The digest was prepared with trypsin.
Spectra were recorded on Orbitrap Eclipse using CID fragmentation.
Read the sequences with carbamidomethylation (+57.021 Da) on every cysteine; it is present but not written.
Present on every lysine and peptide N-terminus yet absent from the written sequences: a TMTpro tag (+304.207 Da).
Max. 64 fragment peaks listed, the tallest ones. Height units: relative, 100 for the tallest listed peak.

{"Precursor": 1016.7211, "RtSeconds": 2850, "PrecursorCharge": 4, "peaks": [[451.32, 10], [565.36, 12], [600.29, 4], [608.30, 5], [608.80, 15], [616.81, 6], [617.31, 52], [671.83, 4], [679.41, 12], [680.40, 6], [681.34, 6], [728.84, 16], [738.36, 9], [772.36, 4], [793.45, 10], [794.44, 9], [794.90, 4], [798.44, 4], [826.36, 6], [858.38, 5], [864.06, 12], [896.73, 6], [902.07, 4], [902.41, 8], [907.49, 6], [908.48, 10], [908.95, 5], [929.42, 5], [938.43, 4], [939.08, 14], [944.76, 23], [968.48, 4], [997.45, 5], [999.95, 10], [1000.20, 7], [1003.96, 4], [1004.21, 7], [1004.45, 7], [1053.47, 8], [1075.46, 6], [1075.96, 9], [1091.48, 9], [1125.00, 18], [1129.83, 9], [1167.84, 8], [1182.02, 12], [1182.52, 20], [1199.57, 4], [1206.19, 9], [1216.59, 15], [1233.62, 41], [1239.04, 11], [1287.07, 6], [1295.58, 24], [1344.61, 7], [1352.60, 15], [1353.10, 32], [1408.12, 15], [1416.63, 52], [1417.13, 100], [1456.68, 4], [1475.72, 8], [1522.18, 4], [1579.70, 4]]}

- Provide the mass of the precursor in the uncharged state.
  A neutral mass of 4062.855 Da follows from (m/z − 1.00728) × 4.

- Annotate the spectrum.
  y1 +K: 451.32
y2 +N: 565.36
y3 +N: 679.41
y4 +N: 793.45
y5 +N: 907.49
y8^2 +PNN: 616.81
b4: 798.44
b9: 1456.68
b9^2: 728.84
b10^2 +S: 772.36
b14^2: 938.43
b16^2 +CN: 1075.46
b17^2 +V: 1125.00
b18^2 +N: 1182.02
b19^2 +N: 1239.04
b19^3: 826.36
b20^2 +I: 1295.58
b20^3: 864.06
b21^2 +N: 1352.60
b21^3: 902.07
b22^2 +Q: 1416.63
b22^3: 944.76
b24^2 +PN: 1522.18
y8-NH3^2: 608.30
b14-H2O^2: 929.42
b20-NH3^2: 1287.07
b22-NH3^2: 1408.12
b21^3 M+1: 902.41
b16^2 M+1: 1075.96
b18^2 M+1: 1182.52
b21^2 M+1: 1353.10
b22^2 M+1: 1417.13

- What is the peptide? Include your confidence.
  LNEHHENYDSSSGTCNVNNINQPNNNNNNK
ID confidence: secure, 99%
Competing matches: none in contention

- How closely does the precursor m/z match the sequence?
  The calculated m/z is 1016.7253, so the error is -4.1 ppm.

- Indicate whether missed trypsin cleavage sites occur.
  It has none.

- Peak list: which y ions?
  y1, y2, y3, y4, y5 and y8.